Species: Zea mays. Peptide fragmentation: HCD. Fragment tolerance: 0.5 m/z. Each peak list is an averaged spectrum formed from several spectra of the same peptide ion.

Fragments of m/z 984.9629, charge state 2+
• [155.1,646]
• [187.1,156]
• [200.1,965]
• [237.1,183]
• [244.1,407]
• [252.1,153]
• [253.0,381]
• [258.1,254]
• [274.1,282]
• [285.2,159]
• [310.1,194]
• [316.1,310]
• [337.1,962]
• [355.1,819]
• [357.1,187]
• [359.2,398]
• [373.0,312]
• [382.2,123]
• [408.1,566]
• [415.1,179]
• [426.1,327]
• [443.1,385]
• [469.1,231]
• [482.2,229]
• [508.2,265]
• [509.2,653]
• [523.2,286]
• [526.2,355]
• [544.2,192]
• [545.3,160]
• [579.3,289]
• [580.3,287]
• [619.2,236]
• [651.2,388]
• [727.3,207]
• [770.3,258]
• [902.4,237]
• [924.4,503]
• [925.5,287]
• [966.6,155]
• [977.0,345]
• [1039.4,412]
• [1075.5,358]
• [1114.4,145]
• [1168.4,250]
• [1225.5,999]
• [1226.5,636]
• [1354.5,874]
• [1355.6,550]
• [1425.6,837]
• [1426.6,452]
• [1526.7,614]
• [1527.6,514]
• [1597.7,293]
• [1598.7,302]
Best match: QAATATAEGEDSWEYLVK, probability 0.99
Mods: none | Molecular formula: C86H129N21O32 | Residues whose order the peaks leave open: Q1-A2, A3-T4, S12-W13, E14-Y15, L16-K18
Annotation: b2 = 200.1; b3-H2O = 253.0; b4-NH3 = 355.1; y3 = 359.2; a5 = 415.1; b5-NH3 = 426.1; b5 = 443.1; b6-H2O = 526.2; b6 = 544.2; y5 = 651.2; b8-NH3 = 727.3; a10 = 902.4; y7 = 924.4; y7 isotope = 925.5; y8 = 1039.4; b12-H2O = 1114.4; y9 = 1168.4; y10 = 1225.5; y10 isotope = 1226.5; y11 = 1354.5; y11 isotope = 1355.6; y12 = 1425.6; y12 isotope = 1426.6; y13 = 1526.7; y13 isotope = 1527.6; y14 = 1597.7; y14 isotope = 1598.7